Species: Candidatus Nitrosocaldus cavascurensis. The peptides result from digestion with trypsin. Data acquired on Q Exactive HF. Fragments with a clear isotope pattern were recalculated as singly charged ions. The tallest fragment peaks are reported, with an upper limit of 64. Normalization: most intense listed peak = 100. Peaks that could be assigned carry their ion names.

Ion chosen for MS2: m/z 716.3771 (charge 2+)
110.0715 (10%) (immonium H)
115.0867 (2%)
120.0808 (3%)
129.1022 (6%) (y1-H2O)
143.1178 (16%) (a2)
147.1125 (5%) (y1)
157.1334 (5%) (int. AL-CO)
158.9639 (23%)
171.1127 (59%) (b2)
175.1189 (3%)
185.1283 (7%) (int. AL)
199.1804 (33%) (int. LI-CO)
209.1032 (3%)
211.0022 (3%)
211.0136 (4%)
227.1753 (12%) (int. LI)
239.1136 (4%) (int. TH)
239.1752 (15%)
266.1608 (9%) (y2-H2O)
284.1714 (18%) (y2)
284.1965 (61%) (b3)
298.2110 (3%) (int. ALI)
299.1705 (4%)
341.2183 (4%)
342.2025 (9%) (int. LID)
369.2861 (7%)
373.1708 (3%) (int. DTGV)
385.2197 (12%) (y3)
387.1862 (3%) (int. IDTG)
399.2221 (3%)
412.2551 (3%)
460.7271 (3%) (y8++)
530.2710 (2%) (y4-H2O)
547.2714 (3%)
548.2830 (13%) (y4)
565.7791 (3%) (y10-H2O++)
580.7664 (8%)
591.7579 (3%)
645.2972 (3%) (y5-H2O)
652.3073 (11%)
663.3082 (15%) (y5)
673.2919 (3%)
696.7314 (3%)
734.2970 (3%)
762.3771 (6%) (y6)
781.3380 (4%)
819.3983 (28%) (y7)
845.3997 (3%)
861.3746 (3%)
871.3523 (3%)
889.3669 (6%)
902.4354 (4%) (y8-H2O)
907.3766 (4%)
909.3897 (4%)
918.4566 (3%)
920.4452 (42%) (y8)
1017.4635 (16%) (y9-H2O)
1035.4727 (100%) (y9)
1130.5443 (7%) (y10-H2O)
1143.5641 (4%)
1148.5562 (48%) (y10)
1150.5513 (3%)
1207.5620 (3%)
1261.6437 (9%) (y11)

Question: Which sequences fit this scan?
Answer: VALIDTGVDYTHK
Estimated confidence: 0.99
Other possibilities: none found

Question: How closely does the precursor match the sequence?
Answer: The deviation from the calculated m/z of 716.3775 is -0.6 ppm.